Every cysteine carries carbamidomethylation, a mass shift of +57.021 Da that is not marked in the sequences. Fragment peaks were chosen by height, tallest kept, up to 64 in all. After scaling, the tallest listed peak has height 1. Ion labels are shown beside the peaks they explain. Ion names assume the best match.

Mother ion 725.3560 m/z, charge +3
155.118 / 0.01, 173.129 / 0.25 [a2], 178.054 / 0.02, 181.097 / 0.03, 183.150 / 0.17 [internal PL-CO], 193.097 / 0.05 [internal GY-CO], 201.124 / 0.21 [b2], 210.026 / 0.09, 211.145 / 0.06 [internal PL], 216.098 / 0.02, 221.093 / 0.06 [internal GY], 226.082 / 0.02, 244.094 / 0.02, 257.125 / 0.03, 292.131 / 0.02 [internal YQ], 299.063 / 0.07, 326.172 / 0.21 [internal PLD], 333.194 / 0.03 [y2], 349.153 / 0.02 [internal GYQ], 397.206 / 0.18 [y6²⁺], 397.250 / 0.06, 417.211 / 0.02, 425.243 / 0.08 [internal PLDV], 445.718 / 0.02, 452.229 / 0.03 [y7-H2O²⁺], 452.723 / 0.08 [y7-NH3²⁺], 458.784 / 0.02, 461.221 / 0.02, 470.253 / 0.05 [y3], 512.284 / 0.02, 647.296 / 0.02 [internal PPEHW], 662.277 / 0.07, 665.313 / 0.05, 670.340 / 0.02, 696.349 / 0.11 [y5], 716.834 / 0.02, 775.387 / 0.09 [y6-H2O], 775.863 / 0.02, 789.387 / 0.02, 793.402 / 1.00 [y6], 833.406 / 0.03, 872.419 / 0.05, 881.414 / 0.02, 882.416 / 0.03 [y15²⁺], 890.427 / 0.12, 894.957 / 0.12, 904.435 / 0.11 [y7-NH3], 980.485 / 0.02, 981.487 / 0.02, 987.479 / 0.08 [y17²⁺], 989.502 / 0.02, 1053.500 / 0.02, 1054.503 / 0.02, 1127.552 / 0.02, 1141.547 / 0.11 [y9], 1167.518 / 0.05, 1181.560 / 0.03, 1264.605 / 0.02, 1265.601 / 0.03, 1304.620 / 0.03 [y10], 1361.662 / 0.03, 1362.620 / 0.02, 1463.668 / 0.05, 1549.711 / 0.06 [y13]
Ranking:
#1 VTPLDVSTGYGYQPPEHWK - 0.99
PTMs: none; Elemental formula: C101H144N24O30; Theoretical neutral mass: 2173.0480 Da; Precursor error: -0.8 ppm; Intensity explained: 70%; Backbone bonds with an ion: 9 of 18; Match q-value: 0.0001; Precursor neutral mass: 2173.046 Da; Stretches of unproven order: V1-T2, P3-L4, D5-V6, S7-G9, G11-Q13, P15-E16, W18-K19

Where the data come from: Cleavage enzyme: trypsin. Instrument of acquisition: Q Exactive.